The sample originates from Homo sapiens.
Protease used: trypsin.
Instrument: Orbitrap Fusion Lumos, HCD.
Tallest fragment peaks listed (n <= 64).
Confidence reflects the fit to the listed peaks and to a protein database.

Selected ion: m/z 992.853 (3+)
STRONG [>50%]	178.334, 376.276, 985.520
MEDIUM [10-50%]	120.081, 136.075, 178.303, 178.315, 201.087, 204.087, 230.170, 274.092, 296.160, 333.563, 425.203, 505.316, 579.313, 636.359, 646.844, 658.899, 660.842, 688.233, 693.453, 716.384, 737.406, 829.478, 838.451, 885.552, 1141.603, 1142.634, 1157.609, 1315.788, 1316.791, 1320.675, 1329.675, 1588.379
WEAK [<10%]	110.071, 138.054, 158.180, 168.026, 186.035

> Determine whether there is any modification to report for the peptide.
Yes, it has a TMT 6/10/11-plex tag on K2 and a TMT 6/10/11-plex tag on K23.

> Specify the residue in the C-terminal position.
Lysine (K)

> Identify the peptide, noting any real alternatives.
1. IK[+229.1629]WGDAGAEYVVESTGVFTTMEK[+229.1629], 99%

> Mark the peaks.
- 120.081: imm F
- 136.075: imm Y
- 201.087: int(AE)
- 230.170: whole tag
- 376.276: y1
- 505.316: y2
- 579.313: b9++
- 636.359: y3
- 660.842: b10++
- 737.406: y4
- 829.478: b5
- 838.451: y5
- 985.520: y6
- 1141.603: y8
- 1157.609: b9
- 1320.675: b10
- 1329.675: y10